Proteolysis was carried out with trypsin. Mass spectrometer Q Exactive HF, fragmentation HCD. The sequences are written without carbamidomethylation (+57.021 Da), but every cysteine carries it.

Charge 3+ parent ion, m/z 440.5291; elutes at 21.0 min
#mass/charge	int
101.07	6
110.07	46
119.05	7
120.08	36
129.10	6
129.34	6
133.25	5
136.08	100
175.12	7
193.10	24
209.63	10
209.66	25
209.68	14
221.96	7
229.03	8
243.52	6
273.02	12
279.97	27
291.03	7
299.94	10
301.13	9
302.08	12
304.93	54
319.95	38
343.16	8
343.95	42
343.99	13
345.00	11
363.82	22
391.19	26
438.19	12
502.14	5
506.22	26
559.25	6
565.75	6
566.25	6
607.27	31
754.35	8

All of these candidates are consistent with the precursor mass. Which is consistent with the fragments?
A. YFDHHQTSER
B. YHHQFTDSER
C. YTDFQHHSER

YHHQFTDSER, labeled B. b and y ion matches: 2 for A, 7 for B and 2 for C.

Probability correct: 0.99
Labelled peaks:
136.08,immonium Y
110.07,immonium H
120.08,immonium F
607.27,y5
506.22,y4
391.19,y3
438.19,b3
301.13,b2
175.12,y1
101.07,immonium Q
566.25,b4